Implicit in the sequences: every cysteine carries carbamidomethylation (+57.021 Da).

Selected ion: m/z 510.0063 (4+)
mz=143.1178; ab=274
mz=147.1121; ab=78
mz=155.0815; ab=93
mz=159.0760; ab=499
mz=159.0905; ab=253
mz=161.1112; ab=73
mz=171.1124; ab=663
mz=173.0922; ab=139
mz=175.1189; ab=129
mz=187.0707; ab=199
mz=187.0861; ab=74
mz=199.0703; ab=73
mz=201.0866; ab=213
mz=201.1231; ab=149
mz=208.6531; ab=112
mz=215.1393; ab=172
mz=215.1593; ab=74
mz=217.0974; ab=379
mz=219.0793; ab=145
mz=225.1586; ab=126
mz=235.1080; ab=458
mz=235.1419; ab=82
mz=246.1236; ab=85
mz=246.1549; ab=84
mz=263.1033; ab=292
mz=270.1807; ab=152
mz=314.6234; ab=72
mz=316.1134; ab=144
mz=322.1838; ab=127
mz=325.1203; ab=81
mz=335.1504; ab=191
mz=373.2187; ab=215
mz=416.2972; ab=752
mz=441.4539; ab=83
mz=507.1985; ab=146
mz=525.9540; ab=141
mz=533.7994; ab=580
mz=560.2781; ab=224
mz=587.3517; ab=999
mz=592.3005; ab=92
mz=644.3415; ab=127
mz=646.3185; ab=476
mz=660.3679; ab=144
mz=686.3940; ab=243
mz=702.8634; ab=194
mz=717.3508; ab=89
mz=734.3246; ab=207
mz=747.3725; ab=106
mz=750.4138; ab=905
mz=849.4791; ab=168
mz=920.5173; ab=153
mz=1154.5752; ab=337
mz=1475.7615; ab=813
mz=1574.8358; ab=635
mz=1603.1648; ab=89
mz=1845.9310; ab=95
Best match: FDAEVALHHEEVEDLRK
Conf.: firm, 99%
Modifications: none; Molecular formula: C89H137N25O30; Theoretical neutral mass: 2035.9963 Da; Error: -0.1 ppm; Explained intensity: 33%; Cleavages seen: 9 of 16; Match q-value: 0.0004; Protein's organism: Caenorhabditis elegans
Peak assignments:
147.1121 → y1
208.6531 → y3++
235.1080 → a2
263.1033 → b2
316.1134 → internal DAE
416.2972 → y3
592.3005 → y15+++
646.3185 → y10++
660.3679 → y5
702.8634 → y11++
1154.5752 → y9
1475.7615 → y12
1574.8358 → y13

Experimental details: The biological material was derived from Caenorhabditis elegans. Recorded for this sample: material: whole worm lysate, RNA bait pulldown; time: gravid adult; medium: NGM plates with E. coli HB101. The sample was digested using trypsin. Instrument used: Q Exactive. These are deconvoluted peaks, so an ion of higher charge, the precursor included, can appear at its 1+ m/z.